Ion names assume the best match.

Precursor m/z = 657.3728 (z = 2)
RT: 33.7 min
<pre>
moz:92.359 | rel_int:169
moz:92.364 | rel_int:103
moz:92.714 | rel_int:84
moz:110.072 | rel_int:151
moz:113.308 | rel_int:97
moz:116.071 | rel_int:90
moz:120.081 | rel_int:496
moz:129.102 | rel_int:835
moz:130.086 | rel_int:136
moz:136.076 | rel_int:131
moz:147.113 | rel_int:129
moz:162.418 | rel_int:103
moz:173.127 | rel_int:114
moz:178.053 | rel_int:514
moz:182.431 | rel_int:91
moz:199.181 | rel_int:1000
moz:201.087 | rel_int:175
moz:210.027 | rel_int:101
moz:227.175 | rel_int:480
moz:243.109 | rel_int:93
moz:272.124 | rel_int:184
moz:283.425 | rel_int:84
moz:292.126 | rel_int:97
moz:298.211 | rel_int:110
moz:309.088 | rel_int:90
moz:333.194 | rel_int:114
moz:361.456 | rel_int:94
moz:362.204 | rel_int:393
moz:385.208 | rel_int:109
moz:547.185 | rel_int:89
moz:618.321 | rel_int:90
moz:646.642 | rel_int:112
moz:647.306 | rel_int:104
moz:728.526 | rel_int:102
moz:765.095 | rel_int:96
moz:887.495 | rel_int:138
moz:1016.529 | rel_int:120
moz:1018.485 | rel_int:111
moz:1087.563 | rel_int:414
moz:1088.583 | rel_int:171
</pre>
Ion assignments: 147.113 is y1; 362.204 is y3; 887.495 is y8; 1016.529 is y9; 1087.563 is y10; 227.175 is b2; 298.211 is b3; 129.102 is y1-H2O; 130.086 is y1-NH3; 199.181 is a2; 272.124 is int(AEA); 385.208 is int(LAEA)
Leading candidate: LLAEALNQVSQK
P(correct): 0.90
Also possible: none close
Modified residues: none
Theoretical neutral mass: 1312.7351 Da
Error: -3.1 ppm
Explained intensity: 51%
Protein match: Protein kinase C (LOC106565827, A0ABM3CMH3)
Position in protein: 315-326
Protein's organism: Salmo salar
Measured neutral mass: 1312.731 Da
Order not shown by the fragments: A5-V9, S10-Q11

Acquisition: Species sampled: Salmo salar. Sample conditions: material: skin mucus; time: 7 weeks of feeding. Enzyme used for proteolysis: trypsin. Fragment spectra were generated by HCD and measured on Q Exactive.